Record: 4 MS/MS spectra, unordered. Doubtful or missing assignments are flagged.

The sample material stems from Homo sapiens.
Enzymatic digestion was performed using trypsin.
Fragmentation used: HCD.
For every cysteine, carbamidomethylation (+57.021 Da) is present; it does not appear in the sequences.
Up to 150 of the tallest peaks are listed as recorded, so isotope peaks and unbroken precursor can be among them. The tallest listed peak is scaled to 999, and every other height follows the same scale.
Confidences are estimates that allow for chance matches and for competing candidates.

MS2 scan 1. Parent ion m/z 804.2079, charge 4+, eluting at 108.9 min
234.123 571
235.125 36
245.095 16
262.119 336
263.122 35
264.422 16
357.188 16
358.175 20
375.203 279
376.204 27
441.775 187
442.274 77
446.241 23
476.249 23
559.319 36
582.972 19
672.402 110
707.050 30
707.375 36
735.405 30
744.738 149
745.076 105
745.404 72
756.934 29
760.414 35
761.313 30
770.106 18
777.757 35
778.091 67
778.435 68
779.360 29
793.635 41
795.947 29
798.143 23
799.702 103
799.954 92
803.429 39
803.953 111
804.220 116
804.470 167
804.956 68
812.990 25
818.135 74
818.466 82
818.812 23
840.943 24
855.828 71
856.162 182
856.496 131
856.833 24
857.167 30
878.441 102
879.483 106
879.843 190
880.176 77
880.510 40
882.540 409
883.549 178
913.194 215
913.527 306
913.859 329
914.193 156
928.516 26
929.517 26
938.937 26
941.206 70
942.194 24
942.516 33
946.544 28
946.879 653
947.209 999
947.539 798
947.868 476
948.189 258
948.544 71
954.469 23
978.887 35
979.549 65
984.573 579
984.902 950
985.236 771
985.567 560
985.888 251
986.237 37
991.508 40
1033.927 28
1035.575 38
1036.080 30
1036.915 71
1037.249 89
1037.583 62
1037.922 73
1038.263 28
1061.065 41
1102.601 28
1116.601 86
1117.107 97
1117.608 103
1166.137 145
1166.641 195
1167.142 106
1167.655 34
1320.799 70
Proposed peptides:
1) NFLTTAIRPHGIFGPRDPQLVPILIEAAR with an M+1 precursor: 0.90
Labelled peaks: 234.12 a2; 235.13 a2 M+1; 245.10 b2-NH3; 262.12 b2; 263.12 b2 M+1; 357.19 b3-H2O; 358.18 b3-NH3; 375.20 b3; 376.20 b3 M+1; 441.78 y8++; 442.27 int(TAIR); 446.24 y4; 476.25 b4; 559.32 y5; 672.40 y6; 707.05 b19+++; 744.74 b20+++; 745.08 b20+++ M+1; 745.40 b20+++ M+2; 777.76 b21+++; 778.09 b21+++ M+1; 799.70 parent-NH3++++; 799.95 parent-NH3++++ M+1; 803.95 parent++++; 818.14 y22+++; 818.47 y22+++ M+1; 855.83 y23+++; 856.16 y23+++ M+1; 856.50 y23+++ M+2; 856.83 y23+++ M+3; 882.54 y8; 883.55 y8 M+1; 913.19 y25+++; 913.53 y25+++ M+1; 913.86 y25+++ M+2; 914.19 y25+++ M+3; 946.54 y17++; 946.88 y26+++; 947.21 y26+++ M+1; 947.54 y26+++ M+2; 947.87 y26+++ M+3; 984.57 y27+++; 984.90 y27+++ M+1; 985.24 y27+++ M+2; 985.57 y27+++ M+3; 1116.60 b20++; 1117.11 b20++ M+1; 1117.61 b20++ M+2; 1166.14 b21++; 1166.64 b21++ M+1; 1167.14 b21++ M+2

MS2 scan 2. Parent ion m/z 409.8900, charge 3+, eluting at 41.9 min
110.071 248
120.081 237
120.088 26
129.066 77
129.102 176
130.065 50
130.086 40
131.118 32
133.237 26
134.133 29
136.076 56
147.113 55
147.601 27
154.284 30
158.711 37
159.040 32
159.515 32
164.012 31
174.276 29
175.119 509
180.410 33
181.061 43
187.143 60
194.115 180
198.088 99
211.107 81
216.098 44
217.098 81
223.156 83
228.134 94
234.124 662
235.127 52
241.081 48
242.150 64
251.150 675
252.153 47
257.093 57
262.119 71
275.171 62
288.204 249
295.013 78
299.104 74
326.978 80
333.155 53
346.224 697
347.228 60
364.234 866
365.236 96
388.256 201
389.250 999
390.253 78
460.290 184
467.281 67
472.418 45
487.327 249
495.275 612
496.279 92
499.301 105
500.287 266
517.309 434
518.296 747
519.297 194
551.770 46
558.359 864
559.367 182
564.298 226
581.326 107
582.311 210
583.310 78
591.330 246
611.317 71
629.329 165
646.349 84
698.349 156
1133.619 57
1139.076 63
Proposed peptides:
1) HLLMSQ[Deamidated]QTLR: 0.65
2) HLLMSQQ[Deamidated]TLR: 0.30
The doubt is over which residue is modified.
Labelled peaks (top candidate): 110.07 H immonium; 175.12 y1; 223.16 a2; 251.15 b2; 252.15 b2 M+1; 288.20 y2; 346.22 b3-H2O; 347.23 b3-H2O M+1; 364.23 b3; 365.24 b3 M+1; 389.25 y3; 390.25 y3 M+1; 467.28 a4; 495.28 b4; 496.28 b4 M+1; 499.30 y4-H2O; 500.29 y4-NH3; 517.31 y4; 564.30 b5-H2O; 582.31 b5; 583.31 b5 M+1; 629.33 y5-NH3; 646.35 y5

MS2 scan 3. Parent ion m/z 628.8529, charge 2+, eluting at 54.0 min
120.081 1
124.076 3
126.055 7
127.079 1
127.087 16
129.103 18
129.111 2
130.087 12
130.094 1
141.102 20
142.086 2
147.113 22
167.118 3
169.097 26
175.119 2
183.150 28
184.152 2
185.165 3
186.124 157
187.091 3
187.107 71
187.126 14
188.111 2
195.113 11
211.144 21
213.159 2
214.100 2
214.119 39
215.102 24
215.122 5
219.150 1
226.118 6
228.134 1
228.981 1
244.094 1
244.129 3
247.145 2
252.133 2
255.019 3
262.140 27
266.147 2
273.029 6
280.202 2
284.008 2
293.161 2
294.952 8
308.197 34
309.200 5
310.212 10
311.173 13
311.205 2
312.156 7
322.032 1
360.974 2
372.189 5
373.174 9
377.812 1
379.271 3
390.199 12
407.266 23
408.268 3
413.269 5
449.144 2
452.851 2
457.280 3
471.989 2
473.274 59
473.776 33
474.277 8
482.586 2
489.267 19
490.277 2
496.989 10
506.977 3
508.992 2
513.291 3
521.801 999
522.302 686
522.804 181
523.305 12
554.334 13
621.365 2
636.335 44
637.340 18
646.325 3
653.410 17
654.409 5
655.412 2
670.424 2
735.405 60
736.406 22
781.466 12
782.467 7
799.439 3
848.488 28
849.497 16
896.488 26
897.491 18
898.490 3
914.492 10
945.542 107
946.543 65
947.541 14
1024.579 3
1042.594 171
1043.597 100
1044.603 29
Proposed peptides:
1) NVPPIVFVQDK with an M+1 precursor: 0.85
Labelled peaks: 120.08 F immonium; 129.10 y1-H2O; 130.09 y1-NH3; 147.11 y1; 167.12 int(PP-CO); 183.15 int(PI-CO); 184.15 int(PI-CO) M+1; 185.17 int(IV-CO); 186.12 a2; 187.13 a2 M+1; 195.11 int(PP); 211.14 int(PI); 213.16 int(IV); 214.12 b2; 215.12 b2 M+1; 219.15 int(VF-CO); 228.13 int(VQ); 244.09 int(QD); 244.13 y2-H2O; 247.15 int(VF); 262.14 y2; 293.16 b3-H2O; 308.20 int(PPI); 309.20 int(PPI) M+1; 310.21 int(PIV); 311.17 b3; 372.19 y3-H2O; 373.17 y3-NH3; 390.20 y3; 407.27 int(VPPI); 408.27 int(VPPI) M+1; 457.28 int(PIVF); 473.27 y8++; 473.78 y8++ M+1; 474.28 y8++ M+2; 489.27 y4; 513.29 y9-NH3++; 521.80 y9++; 522.30 y9++ M+1; 522.80 y9++ M+2; 523.31 y9++ M+3; 554.33 int(PPIVF); 636.34 y5; 637.34 y5 M+1; 735.41 y6; 736.41 y6 M+1; 848.49 y7; 849.50 y7 M+1; 945.54 y8; 946.54 y8 M+1; 947.54 y8 M+2; 1024.58 y9-H2O; 1042.59 y9; 1043.60 y9 M+1; 1044.60 y9 M+2

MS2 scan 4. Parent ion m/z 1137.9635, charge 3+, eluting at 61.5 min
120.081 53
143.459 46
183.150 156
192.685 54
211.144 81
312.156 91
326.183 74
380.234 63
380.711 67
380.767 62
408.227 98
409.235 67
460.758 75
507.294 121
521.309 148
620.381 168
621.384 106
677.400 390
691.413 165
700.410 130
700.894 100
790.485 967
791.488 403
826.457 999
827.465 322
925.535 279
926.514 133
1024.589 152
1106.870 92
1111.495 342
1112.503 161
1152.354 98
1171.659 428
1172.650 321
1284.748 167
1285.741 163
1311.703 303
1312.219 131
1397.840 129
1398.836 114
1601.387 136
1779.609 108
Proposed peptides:
1) LPPNVVAVPDVVQAAEDADILIFVVPHQFIGK with an M+1 precursor: 0.80
2) LPPNVVAVPDVVQ[Deamidated]AAEDADILIFVVPHQFIGK: 0.05
Either deamidation, or the instrument picked a heavier isotope.
Labelled peaks (top candidate): 120.08 F immonium; 183.15 a2; 211.14 b2; 312.16 int(VPD); 408.23 int(PPNV); 507.29 int(PPNVV); 521.31 b5; 620.38 b6; 621.38 b6 M+1; 691.41 b7; 790.49 b8; 791.49 b8 M+1; 826.46 y7; 827.47 y7 M+1; 925.54 y8; 1024.59 y9; 1171.66 y10; 1284.75 y11; 1285.74 y11 M+1; 1397.84 y12; 1398.84 y12 M+1